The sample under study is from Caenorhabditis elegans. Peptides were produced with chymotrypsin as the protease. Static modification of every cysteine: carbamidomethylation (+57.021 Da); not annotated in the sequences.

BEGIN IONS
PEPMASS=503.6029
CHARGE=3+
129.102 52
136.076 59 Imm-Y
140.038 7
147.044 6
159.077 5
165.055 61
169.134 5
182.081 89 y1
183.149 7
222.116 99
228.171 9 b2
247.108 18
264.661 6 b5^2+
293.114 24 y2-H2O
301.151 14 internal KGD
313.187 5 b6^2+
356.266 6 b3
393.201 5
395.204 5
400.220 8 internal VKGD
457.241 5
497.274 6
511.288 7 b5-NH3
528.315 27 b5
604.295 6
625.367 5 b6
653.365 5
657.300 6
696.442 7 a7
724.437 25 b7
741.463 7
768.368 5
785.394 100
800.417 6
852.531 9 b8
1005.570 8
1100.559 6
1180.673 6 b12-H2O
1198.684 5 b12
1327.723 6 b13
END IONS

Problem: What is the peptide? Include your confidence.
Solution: {"KVKGDPVKGTSTEY": "99%"}

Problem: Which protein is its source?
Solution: rRNA biogenesis protein RRP36 (CELE_T22H9.1, Q8MNX1), residues 97 to 110.

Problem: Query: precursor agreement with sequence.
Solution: Computed m/z 503.6034, giving -0.9 ppm error.

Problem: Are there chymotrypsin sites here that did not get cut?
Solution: Zero missed sites.